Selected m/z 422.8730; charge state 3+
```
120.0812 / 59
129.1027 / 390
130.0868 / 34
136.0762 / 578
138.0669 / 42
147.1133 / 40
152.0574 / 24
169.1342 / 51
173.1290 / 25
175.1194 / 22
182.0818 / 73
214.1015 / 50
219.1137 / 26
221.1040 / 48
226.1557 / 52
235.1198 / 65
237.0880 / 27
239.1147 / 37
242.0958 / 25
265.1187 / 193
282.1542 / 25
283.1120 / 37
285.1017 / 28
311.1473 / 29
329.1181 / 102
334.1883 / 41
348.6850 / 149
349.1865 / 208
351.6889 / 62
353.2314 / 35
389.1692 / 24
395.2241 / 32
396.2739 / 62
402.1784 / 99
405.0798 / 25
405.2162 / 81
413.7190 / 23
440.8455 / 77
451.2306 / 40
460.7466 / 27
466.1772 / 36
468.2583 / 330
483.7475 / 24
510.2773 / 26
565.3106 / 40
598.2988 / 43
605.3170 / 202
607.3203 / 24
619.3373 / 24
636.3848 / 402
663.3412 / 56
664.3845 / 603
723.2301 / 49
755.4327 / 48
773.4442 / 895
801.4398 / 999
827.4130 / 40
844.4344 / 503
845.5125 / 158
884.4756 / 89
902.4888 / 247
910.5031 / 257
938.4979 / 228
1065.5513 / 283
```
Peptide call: HPVRDPVHM[+15.9949]Y
Conf.: 0.99
PTMs: oxidation on M9
Monoisotopic mass: 1265.5975 Da
Mass error: -0.3 ppm
Backbone bonds with an ion: 8 of 9
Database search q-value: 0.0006
Precursor neutral mass: 1265.597 Da
Order not shown by the fragments: H1-P2
Peaks accounted for: {"136.0762": "Y immonium", "182.0818": "y1", "235.1198": "b2", "265.1187": "y2-CH4SO", "329.1181": "y2", "334.1883": "b3", "351.6889": "b6++", "353.2314": "int PVR", "389.1692": "y6++", "402.1784": "y3-CH4SO", "460.7466": "b8-H2O++", "466.1772": "y3", "468.2583": "int PVRD", "565.3106": "int PVRDP", "598.2988": "y5-CH4SO", "605.3170": "b5", "664.3845": "int PVRDPV", "773.4442": "a7", "801.4398": "b7", "910.5031": "a8", "938.4979": "b8", "1065.5513": "y9-CH4SO"}

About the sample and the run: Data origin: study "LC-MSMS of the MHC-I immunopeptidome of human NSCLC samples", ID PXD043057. The biological source of the sample is Homo sapiens. The spectra come from peptides that were not subjected to protease digestion. Data were collected on orbitrap.